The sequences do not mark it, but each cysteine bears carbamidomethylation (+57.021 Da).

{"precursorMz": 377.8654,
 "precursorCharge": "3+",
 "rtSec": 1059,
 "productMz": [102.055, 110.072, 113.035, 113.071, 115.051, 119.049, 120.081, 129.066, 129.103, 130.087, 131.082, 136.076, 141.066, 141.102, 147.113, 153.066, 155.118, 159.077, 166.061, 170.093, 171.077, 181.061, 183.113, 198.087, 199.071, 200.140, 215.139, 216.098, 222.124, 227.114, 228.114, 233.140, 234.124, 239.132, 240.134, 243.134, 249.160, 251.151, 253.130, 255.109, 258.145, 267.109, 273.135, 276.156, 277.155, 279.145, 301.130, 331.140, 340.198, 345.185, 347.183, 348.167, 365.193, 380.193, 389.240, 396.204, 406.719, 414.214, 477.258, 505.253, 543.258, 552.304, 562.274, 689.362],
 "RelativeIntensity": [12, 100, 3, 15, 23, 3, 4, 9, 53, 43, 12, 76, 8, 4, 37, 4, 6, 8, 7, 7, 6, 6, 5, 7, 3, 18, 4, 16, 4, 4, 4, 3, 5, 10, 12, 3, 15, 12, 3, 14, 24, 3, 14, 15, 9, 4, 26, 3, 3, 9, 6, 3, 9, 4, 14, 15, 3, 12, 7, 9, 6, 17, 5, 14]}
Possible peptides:
1. GGTNIHYLEK - 99%
Mods: none
Chemical formula: C50H78N14O16
Precursor error: +2.1 ppm
Share of listed intensity explained: 73%
Cleavages seen: 7 of 9
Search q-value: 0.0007
Fragment ions: 102.06 is immonium E | 110.07 is immonium H | 115.05 is b2+ | 129.10 is y1-H2O+ | 130.09 is y1-NH3+ | 131.08 is GT-CO internal | 136.08 is immonium Y | 141.07 is GT-H2O internal | 147.11 is y1+ | 159.08 is GT internal | 198.09 is b3-H2O+ | 215.14 is LE-CO internal | 216.10 is b3+ | 243.13 is LE internal | 249.16 is YL-CO internal | 251.15 is IH internal | 258.15 is y2-H2O+ | 273.14 is HY-CO internal | 276.16 is y2+ | 277.16 is YL internal | 301.13 is HY internal | 345.19 is y5++ | 365.19 is NIH internal | 389.24 is y3+ | 414.21 is IHY internal | 543.26 is HYLE internal | 552.30 is y4+ | 562.27 is b6-H2O+ | 689.36 is y5+

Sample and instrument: Digestion of the proteins employed trypsin. Instrument | Q Exactive.